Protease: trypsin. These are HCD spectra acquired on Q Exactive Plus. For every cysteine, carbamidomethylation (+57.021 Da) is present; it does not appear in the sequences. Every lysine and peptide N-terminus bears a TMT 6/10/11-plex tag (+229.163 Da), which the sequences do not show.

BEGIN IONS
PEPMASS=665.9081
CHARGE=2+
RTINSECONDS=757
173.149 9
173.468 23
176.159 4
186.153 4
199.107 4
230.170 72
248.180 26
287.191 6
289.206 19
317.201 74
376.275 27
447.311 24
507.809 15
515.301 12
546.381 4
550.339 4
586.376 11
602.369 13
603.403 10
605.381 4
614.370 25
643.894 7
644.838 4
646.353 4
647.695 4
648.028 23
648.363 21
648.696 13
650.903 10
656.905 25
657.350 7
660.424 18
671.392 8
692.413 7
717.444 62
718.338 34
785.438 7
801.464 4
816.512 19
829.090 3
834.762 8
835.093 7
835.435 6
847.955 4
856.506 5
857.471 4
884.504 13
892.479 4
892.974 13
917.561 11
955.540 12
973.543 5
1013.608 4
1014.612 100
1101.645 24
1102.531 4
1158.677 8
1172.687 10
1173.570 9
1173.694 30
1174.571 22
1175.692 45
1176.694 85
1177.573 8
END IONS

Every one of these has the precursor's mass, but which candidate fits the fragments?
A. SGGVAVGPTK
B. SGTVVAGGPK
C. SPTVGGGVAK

Option C. Matches (b and y ions) = 5 for A, 6 for B and 17 for C.

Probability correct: 0.99
Identified fragments: 199.11 (int(PT)), 230.17 (whole tag), 289.21 (a(1)), 317.20 (b(1)), 376.28 (y(1)), 447.31 (y(2)), 507.81 (y(9)++), 515.30 (b(3)), 546.38 (y(3)), 586.38 (y(4)-NH3), 603.40 (y(4)), 614.37 (b(4)), 656.91 (precursor-H2O++), 660.42 (y(5)), 671.39 (b(5)), 717.44 (y(6)), 785.44 (b(7)), 816.51 (y(7)), 856.51 (a(8)), 884.50 (b(8)), 917.56 (y(8)), 955.54 (b(9)), 1014.61 (y(9))